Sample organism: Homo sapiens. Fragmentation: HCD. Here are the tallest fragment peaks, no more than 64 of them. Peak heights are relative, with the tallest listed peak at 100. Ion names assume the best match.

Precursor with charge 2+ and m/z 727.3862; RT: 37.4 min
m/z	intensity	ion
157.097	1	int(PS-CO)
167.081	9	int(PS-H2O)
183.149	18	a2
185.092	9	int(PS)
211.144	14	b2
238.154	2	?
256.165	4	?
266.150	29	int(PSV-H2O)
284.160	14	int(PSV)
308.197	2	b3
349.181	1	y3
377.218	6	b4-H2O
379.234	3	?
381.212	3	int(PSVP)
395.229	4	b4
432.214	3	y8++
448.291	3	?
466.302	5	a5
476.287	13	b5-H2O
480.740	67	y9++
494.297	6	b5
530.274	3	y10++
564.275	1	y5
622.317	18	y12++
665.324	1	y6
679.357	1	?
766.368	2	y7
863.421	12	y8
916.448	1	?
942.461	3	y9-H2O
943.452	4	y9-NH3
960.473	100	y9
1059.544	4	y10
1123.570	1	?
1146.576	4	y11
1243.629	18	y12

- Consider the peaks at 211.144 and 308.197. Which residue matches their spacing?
  The spacing comes out at 97.053. That corresponds to proline (P), residue mass 97.053.

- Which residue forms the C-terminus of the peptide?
  Arginine, symbol R.

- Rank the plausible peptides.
  PLPSVPPTTTNSSR (very strong, 99%)

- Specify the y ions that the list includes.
  y3, y5, y6, y7, y8, y9, y10, y11 and y12.